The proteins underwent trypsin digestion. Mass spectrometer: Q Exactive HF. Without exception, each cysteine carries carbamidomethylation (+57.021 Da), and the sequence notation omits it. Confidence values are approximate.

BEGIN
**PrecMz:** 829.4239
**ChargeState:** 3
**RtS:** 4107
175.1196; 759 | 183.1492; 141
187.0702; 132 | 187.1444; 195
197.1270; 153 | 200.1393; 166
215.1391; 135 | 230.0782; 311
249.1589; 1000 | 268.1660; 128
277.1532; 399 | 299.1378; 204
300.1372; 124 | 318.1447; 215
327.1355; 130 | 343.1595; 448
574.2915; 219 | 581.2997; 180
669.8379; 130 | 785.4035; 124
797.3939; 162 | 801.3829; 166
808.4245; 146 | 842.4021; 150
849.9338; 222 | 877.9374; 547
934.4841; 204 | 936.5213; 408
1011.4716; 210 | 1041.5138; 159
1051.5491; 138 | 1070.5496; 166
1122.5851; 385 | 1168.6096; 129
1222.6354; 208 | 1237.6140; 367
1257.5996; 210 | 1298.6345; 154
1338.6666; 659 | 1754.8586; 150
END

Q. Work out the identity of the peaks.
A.
249.1589	a2+
175.1196	y1+
1338.6666	y11+
877.9374	y15++
343.1595	LDN internal
936.5213	y7+
277.1532	b2+
1122.5851	y9+
1237.6140	y10+
230.0782	DN internal
318.1447	GPY internal
934.4841	y16++
581.2997	y4+
1754.8586	y15+
808.4245	y6+
1051.5491	y8+
187.0702	DA internal
669.8379	y11++
268.1660	IGP internal

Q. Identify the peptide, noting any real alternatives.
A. YLDNLIGPYVTDADKQVYKDR
How sure: 99%

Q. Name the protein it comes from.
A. Peptidase S9 prolyl oligopeptidase catalytic domain-containing protein (DPMN_096337, A0A9D4R4M7), residues 546 to 566.